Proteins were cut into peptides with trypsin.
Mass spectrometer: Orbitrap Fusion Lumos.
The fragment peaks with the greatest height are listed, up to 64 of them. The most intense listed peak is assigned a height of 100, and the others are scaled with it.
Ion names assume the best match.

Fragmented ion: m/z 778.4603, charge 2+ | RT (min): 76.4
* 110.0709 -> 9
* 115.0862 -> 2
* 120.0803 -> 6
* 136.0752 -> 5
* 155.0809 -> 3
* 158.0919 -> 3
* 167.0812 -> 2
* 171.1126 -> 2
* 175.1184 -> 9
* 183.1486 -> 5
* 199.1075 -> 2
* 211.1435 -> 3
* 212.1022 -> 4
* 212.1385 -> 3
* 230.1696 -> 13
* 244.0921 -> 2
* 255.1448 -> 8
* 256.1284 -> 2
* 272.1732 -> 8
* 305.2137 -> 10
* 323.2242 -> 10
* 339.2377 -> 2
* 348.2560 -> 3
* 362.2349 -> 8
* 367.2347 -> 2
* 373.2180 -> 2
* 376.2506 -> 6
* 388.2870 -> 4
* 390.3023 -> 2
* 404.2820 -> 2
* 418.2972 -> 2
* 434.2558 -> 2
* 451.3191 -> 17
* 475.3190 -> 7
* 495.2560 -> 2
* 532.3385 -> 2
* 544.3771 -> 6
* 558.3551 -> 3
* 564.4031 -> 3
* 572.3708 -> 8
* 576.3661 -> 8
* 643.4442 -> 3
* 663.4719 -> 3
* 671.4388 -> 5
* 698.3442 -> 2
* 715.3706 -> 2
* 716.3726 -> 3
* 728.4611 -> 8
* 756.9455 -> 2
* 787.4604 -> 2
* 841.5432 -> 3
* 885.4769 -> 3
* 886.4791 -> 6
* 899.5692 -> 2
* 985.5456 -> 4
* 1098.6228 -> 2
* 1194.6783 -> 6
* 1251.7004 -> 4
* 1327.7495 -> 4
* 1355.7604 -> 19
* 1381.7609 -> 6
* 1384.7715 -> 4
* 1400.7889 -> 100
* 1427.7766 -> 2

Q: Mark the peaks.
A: 175.12 = y1 +R, 272.17 = y2 +P, 373.22 = y3 +T, 715.37 = y7, 885.48 = y9 +GI, 1194.68 = y12 +PLV, 362.23 = b1 +(tmtpro)-G, 572.37 = b3 +PL, 671.44 = b4 +V, 728.46 = b5 +G, 841.54 = b6 +I, 158.09 = y1-NH3, 255.14 = y2-NH3, 698.34 = y7-NH3, 544.38 = a3, 643.44 = a4, 256.13 = int GPT, 367.23 = int PLVG, 305.21 = whole tag

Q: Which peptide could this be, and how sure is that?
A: (tmtpro)-GPLVGIGPTSTPR (confidence 0.99)

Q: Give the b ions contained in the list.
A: b1, b3, b4, b5 and b6.

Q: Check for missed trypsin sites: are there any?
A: None were missed.

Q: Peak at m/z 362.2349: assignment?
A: m/z 362.2349 = b1; the first residue (G), charge 1+.

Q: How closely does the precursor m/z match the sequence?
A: Computed m/z 778.4600, giving +0.4 ppm error.